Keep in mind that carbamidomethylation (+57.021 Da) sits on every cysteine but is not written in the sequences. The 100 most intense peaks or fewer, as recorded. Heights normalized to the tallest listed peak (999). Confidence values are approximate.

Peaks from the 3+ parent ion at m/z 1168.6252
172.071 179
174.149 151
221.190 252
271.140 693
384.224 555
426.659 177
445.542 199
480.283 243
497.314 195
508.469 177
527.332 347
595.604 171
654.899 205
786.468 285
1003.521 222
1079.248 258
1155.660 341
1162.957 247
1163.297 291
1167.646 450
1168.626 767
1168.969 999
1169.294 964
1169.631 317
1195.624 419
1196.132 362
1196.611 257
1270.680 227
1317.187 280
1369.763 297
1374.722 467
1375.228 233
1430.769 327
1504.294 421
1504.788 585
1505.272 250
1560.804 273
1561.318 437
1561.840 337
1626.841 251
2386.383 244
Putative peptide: GNVILFIDEIHTVVGAGAAEGAVDAANIMKPALAR
Estimated confidence: highly likely, 90%
Calculated mass: 3502.8606 Da
Precursor error: -2.0 ppm
Cleavages seen: 12 of 34
Protein: Chaperone protein ClpB (clpB, O67588)
Residues: 404-438
Species: Aquifex aeolicus
Order not fixed by the main ion series: G1-N2, I7-I10, H11-A19, E20-A22, A25-I28, M29-K30, P31-R35
Explained peaks: b2 172.07; b3 271.14; b4 384.22; b5-17 480.28; b5 497.31; y5 527.33; y7 786.47; y11 1155.66; precursor-17^3+ 1162.96; precursor-17^3+ isotope 1163.30; precursor^3+ 1168.63; precursor^3+ isotope 1168.97; precursor^3+ 2nd isotope 1169.29; precursor^3+ 3rd isotope 1169.63; y25^2+ 1195.62; y25^2+ isotope 1196.13; y12 1270.68; y13 1369.76; y29^2+ 1430.77; y30^2+ 1504.29; y30^2+ isotope 1504.79; y31^2+ 1560.80; y31^2+ isotope 1561.32; y16 1626.84

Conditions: The sample was sourced from Aquifex aeolicus. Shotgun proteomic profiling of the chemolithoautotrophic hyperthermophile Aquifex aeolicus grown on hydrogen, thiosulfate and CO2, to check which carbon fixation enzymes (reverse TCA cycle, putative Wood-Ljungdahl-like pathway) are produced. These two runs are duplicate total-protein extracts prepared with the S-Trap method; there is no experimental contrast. Conditions of this sample: strain: VF5; material: cells; medium: SME mineral medium with thiosulfate under H2/CO2; time: late exponential phase; extract: total protein extract (5% SDS), S-Trap digestion. Proteins were subjected to digestion with trypsin. Fragmentation: HCD; instrument: Q Exactive.